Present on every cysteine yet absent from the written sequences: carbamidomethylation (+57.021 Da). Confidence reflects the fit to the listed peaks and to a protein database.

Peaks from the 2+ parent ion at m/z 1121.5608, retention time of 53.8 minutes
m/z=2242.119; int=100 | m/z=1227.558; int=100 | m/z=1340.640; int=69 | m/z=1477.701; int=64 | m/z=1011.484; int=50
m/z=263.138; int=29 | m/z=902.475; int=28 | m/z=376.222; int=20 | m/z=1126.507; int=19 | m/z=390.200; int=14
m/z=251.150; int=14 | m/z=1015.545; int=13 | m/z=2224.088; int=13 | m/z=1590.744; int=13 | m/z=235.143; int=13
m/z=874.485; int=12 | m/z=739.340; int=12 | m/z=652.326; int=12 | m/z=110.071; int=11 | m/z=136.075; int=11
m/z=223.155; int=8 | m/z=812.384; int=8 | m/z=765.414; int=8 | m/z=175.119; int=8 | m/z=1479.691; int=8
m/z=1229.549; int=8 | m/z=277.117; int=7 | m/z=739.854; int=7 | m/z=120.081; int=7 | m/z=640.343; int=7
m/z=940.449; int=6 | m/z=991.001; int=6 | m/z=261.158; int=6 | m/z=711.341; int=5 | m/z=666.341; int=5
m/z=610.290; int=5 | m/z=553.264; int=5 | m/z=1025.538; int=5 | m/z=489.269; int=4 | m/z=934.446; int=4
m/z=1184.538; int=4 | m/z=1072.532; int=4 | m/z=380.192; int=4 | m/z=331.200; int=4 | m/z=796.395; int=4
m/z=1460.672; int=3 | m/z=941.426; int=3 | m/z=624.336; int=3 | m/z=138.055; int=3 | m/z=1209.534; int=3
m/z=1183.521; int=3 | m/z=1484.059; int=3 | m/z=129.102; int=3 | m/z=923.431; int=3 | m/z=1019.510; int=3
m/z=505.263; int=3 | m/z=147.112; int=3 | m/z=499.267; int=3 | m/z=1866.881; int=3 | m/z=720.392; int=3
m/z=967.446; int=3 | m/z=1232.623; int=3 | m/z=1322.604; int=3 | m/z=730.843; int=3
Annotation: 175.119 is y1 | 610.290 is y6 | 711.341 is y7 | 812.384 is y8 | 940.449 is y9 | 1011.484 is y10 | 1126.507 is y11 | 1227.558 is y12 | 1340.640 is y13 | 1477.701 is y14 | 1866.881 is y17 | 263.138 is b2 | 376.222 is b3 | 652.326 is b5 | 765.414 is b6 | 902.475 is b7 | 1015.545 is b8 | 923.431 is y9-17 | 1209.534 is y12-18 | 1460.672 is y14-17 | 730.843 is y14-17^2 | 235.143 is a2 | 624.336 is a5 | 874.485 is a7 | 2242.119 is precursor | 223.155 is int LH-28 | 251.150 is int LH | 261.158 is int LF | 277.117 is int FE | 380.192 is int ELH | 390.200 is int LFE | 553.264 is int YLFE | 110.071 is Imm-H | 120.081 is Imm-F | 136.075 is Imm-Y
Ranked matches:
1. VYLFELHITDAQTTSAGGYR - 98%
Formula: C101H152N26O32
Monoisotopic mass: 2241.1066 Da
Error: +0.2 ppm
Explained intensity: 82%
From protein: Myosin-binding protein C, cardiac-type (Mybpc3, O70468)
Protein positions: 217-236
Taxon: Mus musculus
Order not fixed by the main ion series: V1-Y2, F4-E5, S15-Y19

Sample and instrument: The origin of the sample is Mus musculus. Recorded for this sample: material: heart. The proteins underwent trypsin digestion. Data acquired on Q Exactive.